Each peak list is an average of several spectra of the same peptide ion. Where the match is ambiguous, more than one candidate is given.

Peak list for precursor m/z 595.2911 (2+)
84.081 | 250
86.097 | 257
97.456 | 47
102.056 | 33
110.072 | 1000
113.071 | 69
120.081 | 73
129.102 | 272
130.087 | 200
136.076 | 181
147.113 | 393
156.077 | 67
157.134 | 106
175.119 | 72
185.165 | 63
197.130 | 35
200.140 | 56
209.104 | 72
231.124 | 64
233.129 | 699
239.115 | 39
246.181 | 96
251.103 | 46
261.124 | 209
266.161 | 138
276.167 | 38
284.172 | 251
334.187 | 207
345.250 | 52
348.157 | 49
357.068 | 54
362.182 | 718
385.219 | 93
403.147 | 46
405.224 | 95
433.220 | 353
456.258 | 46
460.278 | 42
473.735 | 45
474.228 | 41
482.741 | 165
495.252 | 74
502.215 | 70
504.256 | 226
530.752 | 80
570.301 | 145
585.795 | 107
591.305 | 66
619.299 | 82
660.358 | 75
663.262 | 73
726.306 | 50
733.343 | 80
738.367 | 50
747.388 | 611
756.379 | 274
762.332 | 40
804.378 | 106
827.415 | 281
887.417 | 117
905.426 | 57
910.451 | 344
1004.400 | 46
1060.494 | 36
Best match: Q(-17.03)LHAWN(+0.98)ATHK (firm)
Modified residues: cyclisation to pyroglutamate on Q1 and deamidation on N6 | Formula: C54H76N16O15 | Backbone bonds with an ion: 7 of 9 | From protein: Methylglyoxal reductase DkgA (dkgA, Q46857) | Species: Escherichia coli
Peak assignments:
84.081 | 250 imm(K-NH3)
86.097 | 257 imm(L/I)
97.456 | 47 ?
102.056 | 33 ?
110.072 | 1000 imm(H)
113.071 | 69 ?
120.081 | 73 ?
129.102 | 272 y1-H2O
130.087 | 200 y1-NH3
136.076 | 181 ?
147.113 | 393 y1
156.077 | 67 ?
157.134 | 106 ?
175.119 | 72 ?
185.165 | 63 ?
197.130 | 35 a2
200.140 | 56 ?
209.104 | 72 ?
231.124 | 64 ?
233.129 | 699 ?
239.115 | 39 ?
246.181 | 96 ?
251.103 | 46 ?
261.124 | 209 ?
266.161 | 138 y2-H2O
276.167 | 38 ?
284.172 | 251 y2
334.187 | 207 a3
345.250 | 52 ?
348.157 | 49 ?
357.068 | 54 ?
362.182 | 718 b3
385.219 | 93 y3
403.147 | 46 ?
405.224 | 95 a4
433.220 | 353 b4
456.258 | 46 y4
460.278 | 42 ?
473.735 | 45 ?
474.228 | 41 y8-H2O 2+
482.741 | 165 ?
495.252 | 74 ?
502.215 | 70 ?
504.256 | 226 ?
530.752 | 80 ?
570.301 | 145 ?
585.795 | 107 ?
591.305 | 66 a5
619.299 | 82 b5
660.358 | 75 ?
663.262 | 73 ?
726.306 | 50 ?
733.343 | 80 ?
738.367 | 50 ?
747.388 | 611 ?
756.379 | 274 ?
762.332 | 40 ?
804.378 | 106 ?
827.415 | 281 ?
887.417 | 117 ?
905.426 | 57 ?
910.451 | 344 ?
1004.400 | 46 ?
1060.494 | 36 ?

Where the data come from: Sample: Escherichia coli. The peptide ions were fragmented by HCD.